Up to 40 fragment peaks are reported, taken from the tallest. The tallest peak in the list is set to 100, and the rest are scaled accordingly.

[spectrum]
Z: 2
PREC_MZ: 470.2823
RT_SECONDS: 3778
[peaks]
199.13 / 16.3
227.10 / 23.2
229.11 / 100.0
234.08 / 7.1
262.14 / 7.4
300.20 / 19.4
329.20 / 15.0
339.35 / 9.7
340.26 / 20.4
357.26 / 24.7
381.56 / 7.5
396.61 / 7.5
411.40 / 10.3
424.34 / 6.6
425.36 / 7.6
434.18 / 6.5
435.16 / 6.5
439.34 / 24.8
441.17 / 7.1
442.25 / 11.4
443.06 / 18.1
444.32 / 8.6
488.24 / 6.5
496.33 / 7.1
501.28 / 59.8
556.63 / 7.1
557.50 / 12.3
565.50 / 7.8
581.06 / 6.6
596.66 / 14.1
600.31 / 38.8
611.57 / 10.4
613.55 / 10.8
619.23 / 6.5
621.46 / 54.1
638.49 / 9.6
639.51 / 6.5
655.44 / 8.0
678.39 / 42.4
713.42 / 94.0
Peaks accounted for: y7 (713.42), y5 (501.28), y6 (600.31), b4 (439.34), y7++ (357.26), b2 (227.10), b3 (340.26), a2 (199.13), y3 (329.20), y4 (444.32), b5 (496.33)
Leading candidate: IILVGDPGR
Match confidence: 98%
Modified residues: none
Molecular formula: C42H74N12O12
Monoisotopic mass: 938.5549 Da
Mass error: -5.2 ppm
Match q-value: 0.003

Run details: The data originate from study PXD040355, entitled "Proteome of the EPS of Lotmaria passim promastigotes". The sample: organism: Lotmaria passim; material: extracellular polymeric substances with extracellular vesicles from promastigotes; time: late-log phase; extract: 100,000 x g ultracentrifugation pellet, in-gel trypsin digest. The protein sample was treated with trypsin for digestion. Data were collected with CID fragmentation on LTQ Orbitrap Velos. Fragment tolerance: 0.5 m/z.